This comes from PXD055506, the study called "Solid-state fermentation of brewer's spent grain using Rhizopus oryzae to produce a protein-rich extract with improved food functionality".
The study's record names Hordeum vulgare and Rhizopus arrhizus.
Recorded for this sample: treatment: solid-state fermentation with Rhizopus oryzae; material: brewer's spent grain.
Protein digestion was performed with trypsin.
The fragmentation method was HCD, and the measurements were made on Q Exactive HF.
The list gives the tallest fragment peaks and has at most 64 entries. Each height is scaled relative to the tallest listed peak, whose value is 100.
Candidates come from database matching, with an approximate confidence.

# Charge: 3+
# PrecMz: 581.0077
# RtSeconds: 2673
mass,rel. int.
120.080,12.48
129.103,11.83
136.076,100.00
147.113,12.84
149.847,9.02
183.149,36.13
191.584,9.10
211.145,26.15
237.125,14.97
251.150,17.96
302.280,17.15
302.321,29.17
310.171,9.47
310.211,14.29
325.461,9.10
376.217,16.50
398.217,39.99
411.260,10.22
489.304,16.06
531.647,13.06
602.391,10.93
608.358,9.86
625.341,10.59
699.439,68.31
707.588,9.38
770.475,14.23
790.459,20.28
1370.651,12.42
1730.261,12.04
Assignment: IHFPLVTYAPIISAAK (near certain, 99%)
Chemical formula: C85H133N19O20
Monoisotopic mass: 1739.9974 Da
Error: +2.2 ppm
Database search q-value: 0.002
Observed mass: 1740.001 Da
Fragment annotation: imm(Y) 136.076, y7 699.439, b3 398.217, internal-PL-CO 183.149, internal-PL 211.145, b7-H2O 790.459, b2 251.150, y4 376.217, y5 489.304, internal-PLV 310.211, y8 770.475, y1 147.113, imm(F) 120.080, y1-H2O 129.103, y6 602.391, internal-PLVT 411.260, b5 608.358